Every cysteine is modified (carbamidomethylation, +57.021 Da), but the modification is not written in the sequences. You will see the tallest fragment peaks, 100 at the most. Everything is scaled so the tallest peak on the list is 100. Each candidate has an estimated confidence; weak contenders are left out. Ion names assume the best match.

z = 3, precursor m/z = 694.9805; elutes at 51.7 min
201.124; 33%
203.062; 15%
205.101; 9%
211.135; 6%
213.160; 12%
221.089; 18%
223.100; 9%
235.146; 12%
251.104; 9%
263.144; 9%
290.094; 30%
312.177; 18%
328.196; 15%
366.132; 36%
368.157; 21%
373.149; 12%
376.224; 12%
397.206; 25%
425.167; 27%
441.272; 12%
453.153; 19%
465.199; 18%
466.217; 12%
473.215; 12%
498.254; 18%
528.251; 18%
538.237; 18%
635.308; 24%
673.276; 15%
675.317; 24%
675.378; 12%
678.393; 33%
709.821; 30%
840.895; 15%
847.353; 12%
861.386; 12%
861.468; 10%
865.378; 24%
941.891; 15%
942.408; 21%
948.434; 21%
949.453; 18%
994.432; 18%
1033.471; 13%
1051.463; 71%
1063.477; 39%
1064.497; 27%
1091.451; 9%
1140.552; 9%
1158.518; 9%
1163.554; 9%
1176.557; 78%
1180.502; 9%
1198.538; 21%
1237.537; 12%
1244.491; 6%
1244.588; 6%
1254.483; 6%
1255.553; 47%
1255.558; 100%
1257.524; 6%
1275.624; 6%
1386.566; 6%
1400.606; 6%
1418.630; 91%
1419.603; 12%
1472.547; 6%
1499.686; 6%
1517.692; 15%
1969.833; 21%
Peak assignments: 397.206: y3 +SYK, 498.254: y4 +T, 635.308: y5 +H, 994.432: y8 +ETE, 1051.463: y9 +G, 1198.538: y10 +F, 1255.558: y11 +G, 1418.630: y12 +Y, 709.821: y12^2, 1517.692: y13 +V, 840.895: y14^2 +Y, 1969.833: y17 +SSD, 201.124: b2 +LS, 1033.471: y9-H2O, 1237.537: y11-H2O, 1400.606: y12-H2O, 1499.686: y13-H2O, 366.132: internal SDY, 368.157: internal TEH, 465.199: internal SDYV
Likeliest peptide: LSSDYVYGFGETEHTSYK (secure)
PTMs: none | Monoisotopic mass: 2081.9218 Da | Precursor mass error: -1.0 ppm | Matched intensity: 42% | Cleavages seen: 12 of 17 | Residues the ladder does not order: S3-D4, E11-E13, S16-K18

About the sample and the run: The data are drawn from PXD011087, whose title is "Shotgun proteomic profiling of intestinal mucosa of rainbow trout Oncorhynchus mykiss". organism=Oncorhynchus mykiss. Peptides were produced with trypsin as the protease. The peptides were measured on TripleTOF 5600.